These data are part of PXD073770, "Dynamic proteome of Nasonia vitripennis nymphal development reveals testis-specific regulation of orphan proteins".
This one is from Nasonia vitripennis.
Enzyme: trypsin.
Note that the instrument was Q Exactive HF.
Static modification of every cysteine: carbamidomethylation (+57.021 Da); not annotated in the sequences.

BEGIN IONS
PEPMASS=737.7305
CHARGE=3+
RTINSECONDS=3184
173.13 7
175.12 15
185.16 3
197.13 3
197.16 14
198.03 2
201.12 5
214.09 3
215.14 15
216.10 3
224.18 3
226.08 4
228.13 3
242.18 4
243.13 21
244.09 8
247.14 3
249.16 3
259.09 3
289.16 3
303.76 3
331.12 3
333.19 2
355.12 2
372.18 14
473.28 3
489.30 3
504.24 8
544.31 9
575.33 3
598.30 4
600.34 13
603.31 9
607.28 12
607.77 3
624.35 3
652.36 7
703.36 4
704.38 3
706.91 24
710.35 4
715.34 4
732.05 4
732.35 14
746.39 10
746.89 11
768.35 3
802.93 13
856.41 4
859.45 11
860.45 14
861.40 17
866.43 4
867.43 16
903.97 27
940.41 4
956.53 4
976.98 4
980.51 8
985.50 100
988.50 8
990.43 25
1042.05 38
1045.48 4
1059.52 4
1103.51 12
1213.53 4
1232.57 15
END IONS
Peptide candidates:
  KIYSDIYESRPTSVGINLR [probable]
Error: +0.1 ppm | Protein's organism: Nasonia vitripennis | Observed mass: 2210.170 Da | Stretches of unproven order: Y7-E8, S9-R10, P11-L18
Ions assigned: 175.12: y1; 224.18: b2-18; 242.18: b2; 600.34: y11^2; 703.36: b6-17; 732.05: precursor-17^3; 746.39: y13^2; 802.93: y14^2; 860.45: y15^2; 866.43: b7-17; 903.97: y16^2; 956.53: y9; 976.98: y17-17^2; 985.50: y17^2; 1042.05: y18^2
Looks chimeric with: SLTNAESEVAALNR, charge 2, m/z 737.88; its peaks: 201.12: b2; 289.16: y2; 473.28: y4; 544.31: y5; 859.45: y8; 988.50: y9